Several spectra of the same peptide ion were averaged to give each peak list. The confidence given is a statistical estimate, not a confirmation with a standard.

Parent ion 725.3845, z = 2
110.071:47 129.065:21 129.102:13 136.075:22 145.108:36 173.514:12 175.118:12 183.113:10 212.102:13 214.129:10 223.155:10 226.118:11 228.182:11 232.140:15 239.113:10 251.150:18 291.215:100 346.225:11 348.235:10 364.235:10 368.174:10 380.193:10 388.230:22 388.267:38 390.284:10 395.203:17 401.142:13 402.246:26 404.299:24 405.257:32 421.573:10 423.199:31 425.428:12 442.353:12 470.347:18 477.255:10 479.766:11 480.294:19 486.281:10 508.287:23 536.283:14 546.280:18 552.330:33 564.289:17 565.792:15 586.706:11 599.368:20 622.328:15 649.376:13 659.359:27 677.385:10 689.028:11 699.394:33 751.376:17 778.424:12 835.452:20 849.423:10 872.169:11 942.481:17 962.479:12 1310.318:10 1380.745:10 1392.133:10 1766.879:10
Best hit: (+144.10)-SYINEFFNK(+144.10)
Certainty: secure, 99%
PTMs: an iTRAQ 4-plex tag on the N-terminus and an iTRAQ 4-plex tag on K9 | Formula: C63[13C]6H100N14[15N]2O18
Labelled peaks: Y immonium = 136.075; intact tag = 145.108; b1 = 232.140; y1 = 291.215; y2-NH3 = 388.230; b2 = 395.203; y2 = 405.257; a3 = 480.294; b3 = 508.287; y3 = 552.330; b4 = 622.328; y4 = 699.394; b5 = 751.376; y6 = 942.481

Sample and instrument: Source organism: Plasmodium falciparum. The data were collected using HCD fragmentation.